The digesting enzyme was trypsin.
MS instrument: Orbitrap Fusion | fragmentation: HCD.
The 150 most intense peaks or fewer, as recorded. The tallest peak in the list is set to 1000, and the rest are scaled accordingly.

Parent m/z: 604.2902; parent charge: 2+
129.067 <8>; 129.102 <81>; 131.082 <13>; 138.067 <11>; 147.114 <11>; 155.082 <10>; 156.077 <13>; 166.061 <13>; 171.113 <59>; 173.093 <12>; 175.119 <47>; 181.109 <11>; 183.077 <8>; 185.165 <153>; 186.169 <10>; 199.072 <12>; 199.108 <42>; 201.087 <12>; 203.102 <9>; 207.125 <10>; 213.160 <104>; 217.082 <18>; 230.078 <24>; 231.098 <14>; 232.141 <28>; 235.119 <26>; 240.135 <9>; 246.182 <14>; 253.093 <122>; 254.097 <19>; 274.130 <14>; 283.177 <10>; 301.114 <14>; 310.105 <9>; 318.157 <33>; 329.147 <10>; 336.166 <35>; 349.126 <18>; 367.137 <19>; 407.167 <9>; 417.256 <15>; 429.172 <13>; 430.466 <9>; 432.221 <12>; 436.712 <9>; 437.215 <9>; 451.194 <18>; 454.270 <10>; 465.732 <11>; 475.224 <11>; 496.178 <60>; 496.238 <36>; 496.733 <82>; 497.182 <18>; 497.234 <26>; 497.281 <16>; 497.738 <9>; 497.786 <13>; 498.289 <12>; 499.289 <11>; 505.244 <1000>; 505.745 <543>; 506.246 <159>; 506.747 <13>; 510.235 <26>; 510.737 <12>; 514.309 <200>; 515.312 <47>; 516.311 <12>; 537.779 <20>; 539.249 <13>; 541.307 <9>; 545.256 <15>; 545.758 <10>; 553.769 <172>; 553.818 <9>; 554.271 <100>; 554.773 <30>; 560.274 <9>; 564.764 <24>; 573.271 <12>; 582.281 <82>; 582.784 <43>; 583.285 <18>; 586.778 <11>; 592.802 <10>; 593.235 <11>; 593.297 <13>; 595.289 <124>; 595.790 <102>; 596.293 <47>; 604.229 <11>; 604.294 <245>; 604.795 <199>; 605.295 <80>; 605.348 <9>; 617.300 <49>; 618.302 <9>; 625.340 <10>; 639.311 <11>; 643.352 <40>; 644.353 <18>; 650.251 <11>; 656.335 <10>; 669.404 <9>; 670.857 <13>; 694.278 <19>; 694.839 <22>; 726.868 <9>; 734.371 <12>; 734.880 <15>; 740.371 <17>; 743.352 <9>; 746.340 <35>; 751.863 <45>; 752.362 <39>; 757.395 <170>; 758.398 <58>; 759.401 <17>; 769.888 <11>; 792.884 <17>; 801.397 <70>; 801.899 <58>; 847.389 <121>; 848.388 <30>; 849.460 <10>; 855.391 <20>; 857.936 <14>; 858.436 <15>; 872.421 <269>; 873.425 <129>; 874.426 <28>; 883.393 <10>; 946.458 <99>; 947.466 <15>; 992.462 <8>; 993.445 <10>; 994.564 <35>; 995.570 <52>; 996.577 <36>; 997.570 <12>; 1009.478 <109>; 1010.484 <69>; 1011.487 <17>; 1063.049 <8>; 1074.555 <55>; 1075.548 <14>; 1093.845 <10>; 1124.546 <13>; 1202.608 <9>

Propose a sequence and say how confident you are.
TPHDNEPGKGR - 99%

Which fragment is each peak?
175.12 (y(1)), 232.14 (y(2)), 417.26 (y(4)), 514.31 (y(5)), 643.35 (y(6)), 757.40 (y(7)), 872.42 (y(8)), 436.71 (y(8)++), 1009.48 (y(9)), 505.24 (y(9)++), 553.77 (y(10)++), 199.11 (b(2)), 336.17 (b(3)), 451.19 (b(4)), 694.28 (b(6)), 497.28 (y(5)-NH3), 625.34 (y(6)-H2O), 740.37 (y(7)-NH3), 855.39 (y(8)-NH3), 992.46 (y(9)-NH3), 496.24 (y(9)-H2O++), 496.73 (y(9)-NH3++), 545.26 (y(10)-NH3++), 318.16 (b(3)-H2O), 171.11 (a(2)), 595.29 (parent-H2O++), 604.29 (parent++), 155.08 (int. PG), 207.13 (int. PH-CO), 230.08 (int. DN), 235.12 (int. PH), 253.09 (int. HD), 283.18 (int. PGK), 367.14 (int. HDN), 496.18 (int. HDNE), 593.24 (int. PHDNE), 254.10 (int. HD M+1), 437.22 (y(8)++ M+1), 497.18 (int. HDNE M+1), 497.23 (y(9)-NH3++ M+1), 497.74 (y(9)-NH3++ M+2), 505.75 (y(9)++ M+1), 506.25 (y(9)++ M+2), 506.75 (y(9)++ M+3), 515.31 (y(5) M+1), 516.31 (y(5) M+2), 545.76 (y(10)-NH3++ M+1), 554.27 (y(10)++ M+1), 554.77 (y(10)++ M+2), 595.79 (parent-H2O++ M+1), 596.29 (parent-H2O++ M+2), 604.80 (parent++ M+1), 605.30 (parent++ M+2), 644.35 (y(6) M+1), 758.40 (y(7) M+1), 759.40 (y(7) M+2), 873.43 (y(8) M+1), 874.43 (y(8) M+2), 1010.48 (y(9) M+1), 1011.49 (y(9) M+2)

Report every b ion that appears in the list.
b2, b3, b4 and b6.